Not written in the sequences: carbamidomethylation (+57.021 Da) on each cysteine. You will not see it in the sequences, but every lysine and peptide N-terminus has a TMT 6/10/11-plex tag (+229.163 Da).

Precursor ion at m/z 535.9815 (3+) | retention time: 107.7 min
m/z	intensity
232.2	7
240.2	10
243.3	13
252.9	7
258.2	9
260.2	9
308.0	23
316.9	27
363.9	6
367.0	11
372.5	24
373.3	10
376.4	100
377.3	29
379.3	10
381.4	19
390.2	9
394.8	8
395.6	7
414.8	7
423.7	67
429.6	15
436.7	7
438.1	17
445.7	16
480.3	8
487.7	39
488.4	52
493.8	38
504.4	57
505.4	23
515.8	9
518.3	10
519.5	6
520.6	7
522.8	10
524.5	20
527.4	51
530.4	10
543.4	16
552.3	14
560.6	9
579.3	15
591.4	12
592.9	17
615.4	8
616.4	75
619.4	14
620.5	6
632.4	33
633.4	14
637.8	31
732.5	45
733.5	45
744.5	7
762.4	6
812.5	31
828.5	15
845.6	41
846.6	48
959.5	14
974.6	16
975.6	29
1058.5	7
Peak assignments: 252.9 -> y2++, 316.9 -> y3++, 367.0 -> b4++, 376.4 -> y1, 381.4 -> y4++, 423.7 -> b5++, 438.1 -> y5++, 487.7 -> b6++, 504.4 -> y2, 505.4 -> y2 13C, 591.4 -> a3, 619.4 -> b3, 620.5 -> b3 13C, 632.4 -> y3, 633.4 -> y3 13C, 732.5 -> b4, 744.5 -> y4-NH3, 845.6 -> b5, 974.6 -> b6
Rank 1: M[Oxidation]LEILEQQK [0.99]
PTMs: oxidation on M1; Elemental formula: C65[13C]8H126N14[15N]2O21S; Monoisotopic mass: 1604.9213 Da; Precursor error: +0.8 ppm; Backbone bonds with an ion: 6 of 8; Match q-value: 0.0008; Source protein: Uridine 5'-monophosphate synthase (UMPS, P11172); Organism: Homo sapiens; Observed mass: 1604.923 Da

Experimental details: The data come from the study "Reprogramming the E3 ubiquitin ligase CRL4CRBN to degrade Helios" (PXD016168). organism=Homo sapiens. Experimental condition: run type: fraction series; strain: Jurkat; material: cells; health: T-cell acute lymphoblastic leukemia cell line; time: 4 hours; tmt channels: vehicle (DMSO) x3, ALV1 1 µM, ALV2 1 µM; fraction: 19. The digest was prepared with trypsin. Fragmentation was carried out by CID, with Orbitrap Fusion Lumos as the instrument. The fragment scans are low resolution (about ±0.5 m/z).